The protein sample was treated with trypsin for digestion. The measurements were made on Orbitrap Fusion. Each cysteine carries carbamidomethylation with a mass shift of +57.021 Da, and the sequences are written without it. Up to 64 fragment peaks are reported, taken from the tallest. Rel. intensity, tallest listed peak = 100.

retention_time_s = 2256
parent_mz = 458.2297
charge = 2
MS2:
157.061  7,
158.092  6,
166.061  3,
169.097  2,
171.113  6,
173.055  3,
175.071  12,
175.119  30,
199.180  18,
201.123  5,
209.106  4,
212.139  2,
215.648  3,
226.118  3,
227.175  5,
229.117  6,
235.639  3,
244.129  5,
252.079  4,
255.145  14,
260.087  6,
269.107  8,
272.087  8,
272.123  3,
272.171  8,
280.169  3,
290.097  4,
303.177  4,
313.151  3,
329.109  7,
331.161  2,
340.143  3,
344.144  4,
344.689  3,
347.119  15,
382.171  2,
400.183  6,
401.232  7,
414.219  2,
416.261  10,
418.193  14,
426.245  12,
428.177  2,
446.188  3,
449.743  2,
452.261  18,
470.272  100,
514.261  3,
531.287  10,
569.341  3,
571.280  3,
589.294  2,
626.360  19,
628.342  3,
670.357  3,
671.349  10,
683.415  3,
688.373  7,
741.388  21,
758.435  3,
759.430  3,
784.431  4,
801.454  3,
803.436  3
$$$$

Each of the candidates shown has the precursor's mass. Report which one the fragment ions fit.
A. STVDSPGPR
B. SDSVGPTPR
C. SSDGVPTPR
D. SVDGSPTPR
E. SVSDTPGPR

Option C: SSDGVPTPR. Matches (b and y ions) = 3 for A, 7 for B, 11 for C, 5 for D and 3 for E.

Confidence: near certain
Interpreted peaks:
ion	m/z
b2-H2O+	157.06
y1-NH3+	158.09
int. DG	173.06
b2+	175.07
y1+	175.12
y4++	235.64
y2-NH3+	255.15
int. SDG	260.09
b3-H2O+	272.09
int. DGV	272.12
y2+	272.17
b3+	290.10
b4-H2O+	329.11
b4+	347.12
a5+	418.19
b5-H2O+	428.18
b5+	446.19
y4-H2O+	452.26
y4+	470.27
y5+	569.34
y6+	626.36
y7+	741.39